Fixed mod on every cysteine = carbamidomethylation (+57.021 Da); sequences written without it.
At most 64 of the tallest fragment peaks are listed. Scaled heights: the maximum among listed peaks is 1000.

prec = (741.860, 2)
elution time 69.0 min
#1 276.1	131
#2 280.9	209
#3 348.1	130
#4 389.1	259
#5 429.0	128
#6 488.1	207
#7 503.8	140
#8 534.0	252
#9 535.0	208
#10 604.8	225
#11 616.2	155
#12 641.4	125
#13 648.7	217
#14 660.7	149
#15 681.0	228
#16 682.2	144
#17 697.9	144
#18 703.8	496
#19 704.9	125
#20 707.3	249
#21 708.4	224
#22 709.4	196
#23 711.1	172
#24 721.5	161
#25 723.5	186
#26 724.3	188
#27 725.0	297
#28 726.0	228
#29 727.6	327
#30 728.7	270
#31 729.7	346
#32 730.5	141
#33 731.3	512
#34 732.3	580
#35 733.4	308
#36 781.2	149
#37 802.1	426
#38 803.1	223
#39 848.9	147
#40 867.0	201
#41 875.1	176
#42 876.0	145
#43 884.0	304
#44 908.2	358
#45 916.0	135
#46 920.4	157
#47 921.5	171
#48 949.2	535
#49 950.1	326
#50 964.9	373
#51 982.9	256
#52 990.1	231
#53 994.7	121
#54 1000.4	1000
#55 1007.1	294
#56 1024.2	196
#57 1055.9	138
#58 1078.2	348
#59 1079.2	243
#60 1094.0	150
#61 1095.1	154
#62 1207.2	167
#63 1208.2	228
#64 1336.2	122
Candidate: ADAFEFADQVLEK
Reliability: high, 99%
Also possible: n/a
PTMs: none
Theoretical neutral mass: 1481.7038 Da
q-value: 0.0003
Measured neutral mass: 1481.705 Da
Order not shown by the fragments: A1-D2, A3-F4
What each peak is:
ion	m/z
y2	276.1
y3	389.1
y4	488.1
b5	534.0
y5	616.2
y11^2	648.7
b6	681.0
y6	731.3
y7	802.1
y7+i	803.1
b8	867.0
y8	949.2
y8+i	950.1
y9	1078.2
y9+i	1079.2
b11	1207.2
b12	1336.2

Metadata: The digesting enzyme was trypsin. Note that fragmentation was by CID. MS2 resolution: low (0.5 m/z tolerance).